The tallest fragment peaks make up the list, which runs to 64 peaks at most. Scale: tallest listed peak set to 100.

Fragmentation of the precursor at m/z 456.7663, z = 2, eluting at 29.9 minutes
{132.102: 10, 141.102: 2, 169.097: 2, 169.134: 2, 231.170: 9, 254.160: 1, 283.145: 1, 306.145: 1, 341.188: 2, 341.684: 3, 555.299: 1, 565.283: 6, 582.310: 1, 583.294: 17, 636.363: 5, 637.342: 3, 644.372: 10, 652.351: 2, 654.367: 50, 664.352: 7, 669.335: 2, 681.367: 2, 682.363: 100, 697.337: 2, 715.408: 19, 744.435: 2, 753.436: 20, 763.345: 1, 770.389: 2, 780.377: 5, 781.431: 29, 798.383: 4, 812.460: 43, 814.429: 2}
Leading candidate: GPRAGGSVVL - probable, 90%
PTMs: none
Calculated mass: 911.5189 Da
Mass error: -0.9 ppm
Explained intensity: 69%
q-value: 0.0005
Protein's organism: Homo sapiens
Residues whose order the peaks leave open: G1-S7
Annotation:
{132.102: 10 = y1, 141.102: 2 = ?, 169.097: 2 = ?, 169.134: 2 = ?, 231.170: 9 = y2, 254.160: 1 = int PR, 283.145: 1 = b7-H2O^2+, 306.145: 1 = ?, 341.188: 2 = ?, 341.684: 3 = b8^2+, 555.299: 1 = a7, 565.283: 6 = b7-H2O, 582.310: 1 = ?, 583.294: 17 = b7, 636.363: 5 = ?, 637.342: 3 = ?, 644.372: 10 = ?, 652.351: 2 = ?, 654.367: 50 = a8, 664.352: 7 = b8-H2O, 669.335: 2 = ?, 681.367: 2 = ?, 682.363: 100 = b8, 697.337: 2 = ?, 715.408: 19 = ?, 744.435: 2 = ?, 753.436: 20 = a9, 763.345: 1 = ?, 770.389: 2 = ?, 780.377: 5 = ?, 781.431: 29 = b9, 798.383: 4 = ?, 812.460: 43 = ?, 814.429: 2 = ?}

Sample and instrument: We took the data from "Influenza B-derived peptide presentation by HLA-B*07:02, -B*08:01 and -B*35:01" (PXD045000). Taxonomy: Homo sapiens. Experimental condition: strain: C1R.B*07:02; material: B-lymphoblastoid cells; genotype: transfected with HLA-B*07:02; treatment: uninfected; extract: HLA class I peptides immunopurified with W6/32 antibody; fraction: pool 3. The peptides under study were measured in the absence of a protease digestion step. Instrument = Q Exactive.